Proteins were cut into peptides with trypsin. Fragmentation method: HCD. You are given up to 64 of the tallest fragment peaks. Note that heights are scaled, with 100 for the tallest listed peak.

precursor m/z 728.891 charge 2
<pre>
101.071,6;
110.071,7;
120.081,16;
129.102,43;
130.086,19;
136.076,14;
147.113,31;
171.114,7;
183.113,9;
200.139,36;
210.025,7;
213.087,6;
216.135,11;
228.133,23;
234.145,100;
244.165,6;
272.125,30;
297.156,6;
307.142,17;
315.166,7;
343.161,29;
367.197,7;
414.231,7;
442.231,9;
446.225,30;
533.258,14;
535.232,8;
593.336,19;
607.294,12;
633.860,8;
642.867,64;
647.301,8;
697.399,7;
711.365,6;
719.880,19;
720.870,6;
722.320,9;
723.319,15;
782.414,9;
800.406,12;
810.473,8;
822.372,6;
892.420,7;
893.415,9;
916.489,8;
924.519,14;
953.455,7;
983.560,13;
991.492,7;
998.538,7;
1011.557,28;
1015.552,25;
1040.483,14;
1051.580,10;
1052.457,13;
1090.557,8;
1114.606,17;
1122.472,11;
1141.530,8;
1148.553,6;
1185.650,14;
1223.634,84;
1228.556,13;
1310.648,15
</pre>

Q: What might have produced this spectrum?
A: GDVAVVRINSPN[Deamidated]SK (99%)

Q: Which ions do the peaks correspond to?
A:
129.102 y1-H2O
130.086 y1-NH3
147.113 y1
171.114 int. VA
200.139 int. IN-CO
213.087 int. PN[Deamidated]
216.135 y2-H2O
228.133 int. IN
234.145 y2
272.125 b3
315.166 a4
343.161 b4
414.231 a5
442.231 b5
446.225 y4
533.258 y5
593.336 y11++
633.860 y12-H2O++
642.867 y12++
647.301 y6
697.399 b7
719.880 p-H2O++
810.473 b8
916.489 y8
924.519 b9
983.560 a10
998.538 y9-NH3
1011.557 b10
1015.552 y9
1114.606 y10
1185.650 y11
1223.634 b12
1310.648 b13

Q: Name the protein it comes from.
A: Trifunctional enzyme subunit alpha, mitochondrial (HADHA, P40939), residues 47 to 60.

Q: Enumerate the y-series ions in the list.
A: y1, y2, y4, y5, y6, y8, y9, y10, y11 and y12.